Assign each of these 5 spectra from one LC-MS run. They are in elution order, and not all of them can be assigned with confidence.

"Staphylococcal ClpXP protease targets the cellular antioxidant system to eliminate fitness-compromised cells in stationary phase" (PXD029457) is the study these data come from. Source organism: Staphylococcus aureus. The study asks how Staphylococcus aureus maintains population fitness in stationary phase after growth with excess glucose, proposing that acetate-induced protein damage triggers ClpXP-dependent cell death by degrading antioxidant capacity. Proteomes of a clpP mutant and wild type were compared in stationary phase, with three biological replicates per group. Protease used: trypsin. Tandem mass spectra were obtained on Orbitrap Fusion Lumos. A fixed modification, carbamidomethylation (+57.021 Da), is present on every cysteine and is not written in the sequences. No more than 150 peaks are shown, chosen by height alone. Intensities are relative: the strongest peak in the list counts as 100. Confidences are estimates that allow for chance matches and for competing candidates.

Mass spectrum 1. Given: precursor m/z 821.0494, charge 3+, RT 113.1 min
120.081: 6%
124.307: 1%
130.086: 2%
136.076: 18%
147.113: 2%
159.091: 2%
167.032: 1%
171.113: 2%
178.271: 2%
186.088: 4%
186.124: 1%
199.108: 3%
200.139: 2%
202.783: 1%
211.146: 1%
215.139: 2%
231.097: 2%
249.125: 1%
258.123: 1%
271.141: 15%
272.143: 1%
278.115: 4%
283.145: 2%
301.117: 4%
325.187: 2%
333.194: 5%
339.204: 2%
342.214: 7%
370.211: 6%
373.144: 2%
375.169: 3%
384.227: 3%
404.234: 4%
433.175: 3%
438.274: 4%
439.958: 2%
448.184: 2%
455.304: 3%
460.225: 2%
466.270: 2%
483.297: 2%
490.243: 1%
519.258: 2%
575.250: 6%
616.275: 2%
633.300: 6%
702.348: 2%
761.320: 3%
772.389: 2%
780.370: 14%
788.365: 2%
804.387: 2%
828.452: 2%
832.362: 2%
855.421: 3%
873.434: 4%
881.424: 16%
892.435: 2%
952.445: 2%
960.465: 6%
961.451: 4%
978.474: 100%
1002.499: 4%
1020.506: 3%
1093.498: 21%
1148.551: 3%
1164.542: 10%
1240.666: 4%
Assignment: VGNVLSSDTFYNADPTFNDAWK
Estimated probability: 99%
Chemical formula: C111H157N27O37 | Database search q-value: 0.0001 | Observed mass: 2460.126 Da | Specificity: one end was not made by the enzyme
Fragment ions:
y8: 978.474
y9: 1093.498
immonium Y: 136.076
y7: 881.424
b3: 271.141
y6: 780.370
y10: 1164.542
a4: 342.214
y5: 633.300
immonium F: 120.081
b4: 370.211
y8-H2O: 960.465
PTFND internal: 575.250
y2: 333.194
y3: 404.234
YN internal: 278.115
y8-NH3: 961.451
b10-H2O: 1002.499
NA internal: 186.088
b9: 873.434
NAD internal: 301.117
b9-H2O: 855.421
b10: 1020.506
GNVL internal: 384.227
PT internal: 199.108
b5: 483.297
y1: 147.113
PT-CO internal: 171.113
y4: 519.258
y5-NH3: 616.275
b8: 772.389
FNDA internal: 448.184
y1-NH3: 130.086
b5-NH3: 466.270
immonium W: 159.091
AW internal: 258.123
TF internal: 249.125
b3 isotope: 272.143

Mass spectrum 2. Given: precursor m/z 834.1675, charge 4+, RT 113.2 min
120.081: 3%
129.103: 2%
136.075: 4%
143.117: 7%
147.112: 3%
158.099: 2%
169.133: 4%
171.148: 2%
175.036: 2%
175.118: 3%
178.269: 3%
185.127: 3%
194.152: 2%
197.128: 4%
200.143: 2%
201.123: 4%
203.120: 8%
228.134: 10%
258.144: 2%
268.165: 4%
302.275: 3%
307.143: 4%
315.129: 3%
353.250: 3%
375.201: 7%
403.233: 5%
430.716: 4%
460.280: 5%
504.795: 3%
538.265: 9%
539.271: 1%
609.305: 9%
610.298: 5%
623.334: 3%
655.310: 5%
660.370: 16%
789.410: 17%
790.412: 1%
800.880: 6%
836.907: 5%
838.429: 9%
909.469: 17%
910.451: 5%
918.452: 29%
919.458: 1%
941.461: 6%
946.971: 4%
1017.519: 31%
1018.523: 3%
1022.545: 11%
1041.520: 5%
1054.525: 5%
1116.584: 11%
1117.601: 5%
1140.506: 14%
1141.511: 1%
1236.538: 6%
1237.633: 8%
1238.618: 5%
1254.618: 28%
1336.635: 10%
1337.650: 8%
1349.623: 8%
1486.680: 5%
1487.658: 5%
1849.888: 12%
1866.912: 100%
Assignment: MVEGLMHDLNITIPVAIHLDHGSSFEK(ac)CK
Estimated probability: 30%
Observed mass: 3332.641 Da
Fragment ions:
y16: 1866.912
b10: 1140.506
y16-NH3: 1849.888
b12-H2O: 1336.635
a2: 203.120
y11: 1349.623
immonium K(ac): 143.117
y10: 1236.538
y12: 1486.680
b23-H2O^2: 1238.618
PVA internal: 268.165
y2: 307.143
immonium F: 120.081
y1: 147.112
y1-H2O: 129.103
b10 isotope: 1141.511

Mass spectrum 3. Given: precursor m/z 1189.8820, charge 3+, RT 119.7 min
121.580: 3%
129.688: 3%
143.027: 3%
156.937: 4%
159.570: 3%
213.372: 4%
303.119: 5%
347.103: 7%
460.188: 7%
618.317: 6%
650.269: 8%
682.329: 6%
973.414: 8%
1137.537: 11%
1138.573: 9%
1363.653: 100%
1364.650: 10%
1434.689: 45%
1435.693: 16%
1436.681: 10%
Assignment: YM(ox)QPNPENEETVLCADLIAPEGYGEIIGGSER
Estimated probability: 60%
Observed mass: 3566.624 Da
Fragment ions:
y13: 1363.653
y14: 1434.689
y14 isotope: 1435.693
y11: 1137.537
y13 isotope: 1364.650
b5: 650.269
CAD internal: 347.103
LCAD internal: 460.188
y6: 618.317
y13^2: 682.329

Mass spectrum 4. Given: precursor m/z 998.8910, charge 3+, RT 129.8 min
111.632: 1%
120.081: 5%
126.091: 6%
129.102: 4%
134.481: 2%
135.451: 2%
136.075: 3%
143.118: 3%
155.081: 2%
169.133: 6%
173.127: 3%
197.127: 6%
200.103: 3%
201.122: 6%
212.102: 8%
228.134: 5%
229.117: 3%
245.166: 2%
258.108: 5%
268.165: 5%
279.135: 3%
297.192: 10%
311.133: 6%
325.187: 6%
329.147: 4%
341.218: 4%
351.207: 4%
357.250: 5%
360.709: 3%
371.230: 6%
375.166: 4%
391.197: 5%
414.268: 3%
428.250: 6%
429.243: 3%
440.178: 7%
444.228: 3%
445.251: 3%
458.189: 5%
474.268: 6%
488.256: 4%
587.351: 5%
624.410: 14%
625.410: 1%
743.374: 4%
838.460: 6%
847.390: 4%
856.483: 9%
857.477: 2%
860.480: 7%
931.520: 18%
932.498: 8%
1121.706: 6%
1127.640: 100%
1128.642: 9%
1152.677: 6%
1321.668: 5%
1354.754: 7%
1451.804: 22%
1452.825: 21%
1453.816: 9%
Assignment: SLK(ac)GLDSLLSIVQM(ox)PGGIPVATTAIGAAGAK
Estimated probability: 20%
Competing matches: SLK(ac)GIDSLLSIVQM(ox)PGGIPVATTAIGAAGAK, probability 20%
Observed mass: 2993.651 Da
Fragment ions for the first candidate:
y13: 1127.640
y17: 1451.804
y11: 931.520
y13 isotope: 1128.642
b8: 856.483
PGG internal: 212.102
y10: 860.480
y16: 1354.754
y6: 474.268
b3: 371.230
PGGI internal: 325.187
b4: 428.250
PV-CO internal: 169.133
immonium K(ac)-NH3: 126.091
b8-H2O: 838.460
b2: 201.122
PV internal: 197.127
K(ac)G internal: 228.134
GIP internal: 268.165
y7: 587.351
IVQM(ox) internal: 488.256
y1-H2O: 129.102
LK(ac)G internal: 341.218
immonium K(ac): 143.118
LD internal: 229.117
GAA internal: 200.103
a2: 173.127
PG internal: 155.081

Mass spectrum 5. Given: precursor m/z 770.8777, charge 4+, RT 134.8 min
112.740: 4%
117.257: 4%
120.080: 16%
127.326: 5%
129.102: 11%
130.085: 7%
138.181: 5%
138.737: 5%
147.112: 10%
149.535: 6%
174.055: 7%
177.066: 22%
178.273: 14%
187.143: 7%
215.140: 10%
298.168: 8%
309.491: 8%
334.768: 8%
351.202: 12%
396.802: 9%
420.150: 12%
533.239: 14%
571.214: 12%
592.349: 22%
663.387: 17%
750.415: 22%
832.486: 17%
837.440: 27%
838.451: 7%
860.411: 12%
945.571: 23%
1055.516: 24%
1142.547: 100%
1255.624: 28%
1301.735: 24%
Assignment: STFNNTIVTITDEFGNALSW(diox)SSAGALGFK
Estimated probability: 40%
Observed mass: 3079.482 Da
Fragment ions:
y11: 1142.547
y12: 1255.624
y9: 837.440
y10: 1055.516
y6: 592.349
y8: 750.415
y7: 663.387
immonium F: 120.080
y3: 351.202
b8-NH3: 860.411
y1-H2O: 129.102
y1: 147.112
TI internal: 215.140
y9 isotope: 838.451
TI-CO internal: 187.143
y1-NH3: 130.085